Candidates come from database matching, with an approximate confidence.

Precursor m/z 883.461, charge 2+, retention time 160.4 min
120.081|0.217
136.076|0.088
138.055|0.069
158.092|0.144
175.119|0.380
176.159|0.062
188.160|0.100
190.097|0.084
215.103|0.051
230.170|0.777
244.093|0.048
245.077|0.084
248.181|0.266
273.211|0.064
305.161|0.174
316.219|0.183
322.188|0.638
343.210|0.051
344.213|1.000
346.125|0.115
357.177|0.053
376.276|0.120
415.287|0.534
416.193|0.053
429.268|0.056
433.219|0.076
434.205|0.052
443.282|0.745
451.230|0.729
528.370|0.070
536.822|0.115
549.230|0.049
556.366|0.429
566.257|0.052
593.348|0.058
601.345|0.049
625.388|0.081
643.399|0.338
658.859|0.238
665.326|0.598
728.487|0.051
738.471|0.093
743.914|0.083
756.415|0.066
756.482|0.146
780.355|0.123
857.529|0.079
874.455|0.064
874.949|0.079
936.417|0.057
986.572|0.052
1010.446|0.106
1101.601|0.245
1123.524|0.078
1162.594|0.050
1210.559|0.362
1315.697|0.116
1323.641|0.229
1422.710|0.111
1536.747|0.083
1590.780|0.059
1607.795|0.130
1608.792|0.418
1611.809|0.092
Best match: [+229.1629]-NVISLTEDVDEFR (0.99)
Calculated monoisotopic mass: 1764.9097 Da
Bond coverage: 12 of 12
Protein match: Integrin beta-4 (ITGB4, P16144)
Residues whose order the peaks leave open: none
Peaks accounted for:
120.081|0.217 Imm-F
136.076|0.088 ?
138.055|0.069 ?
158.092|0.144 y1-NH3
175.119|0.380 y1
176.159|0.062 ?
188.160|0.100 ?
190.097|0.084 ?
215.103|0.051 internal DV
230.170|0.777 tag ion
244.093|0.048 ?
245.077|0.084 internal ED
248.181|0.266 ?
273.211|0.064 ?
305.161|0.174 y2-NH3
316.219|0.183 a1
322.188|0.638 y2
343.210|0.051 ?
344.213|1.000 b1
346.125|0.115 internal TED
357.177|0.053 ?
376.276|0.120 ?
415.287|0.534 a2
416.193|0.053 ?
429.268|0.056 ?
433.219|0.076 y3-H2O
434.205|0.052 y3-NH3
443.282|0.745 b2
451.230|0.729 y3
528.370|0.070 a3
536.822|0.115 ?
549.230|0.049 y4-NH3
556.366|0.429 b3
566.257|0.052 y4
593.348|0.058 ?
601.345|0.049 ?
625.388|0.081 b4-H2O
643.399|0.338 b4
658.859|0.238 ?
665.326|0.598 y5
728.487|0.051 a5
738.471|0.093 b5-H2O
743.914|0.083 ?
756.415|0.066 ?
756.482|0.146 b5
780.355|0.123 y6
857.529|0.079 b6
874.455|0.064 precursor-H2O^2+
874.949|0.079 precursor-NH3^2+
936.417|0.057 ?
986.572|0.052 b7
1010.446|0.106 y8
1101.601|0.245 b8
1123.524|0.078 y9
1162.594|0.050 ?
1210.559|0.362 y10
1315.697|0.116 b10
1323.641|0.229 y11
1422.710|0.111 y12
1536.747|0.083 ?
1590.780|0.059 ?
1607.795|0.130 ?
1608.792|0.418 ?
1611.809|0.092 ?

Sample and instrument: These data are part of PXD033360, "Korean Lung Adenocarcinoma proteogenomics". The biological material was derived from Homo sapiens. The sample: material: lung tissue; clinical group: never-smoker lung adenocarcinoma without EGFR or ALK alteration; extract: tryptic peptides, high-pH reversed-phase fraction, global proteome; fraction: 4. Proteolysis was carried out with trypsin. The fragmentation method was HCD, and the measurements were made on Q Exactive.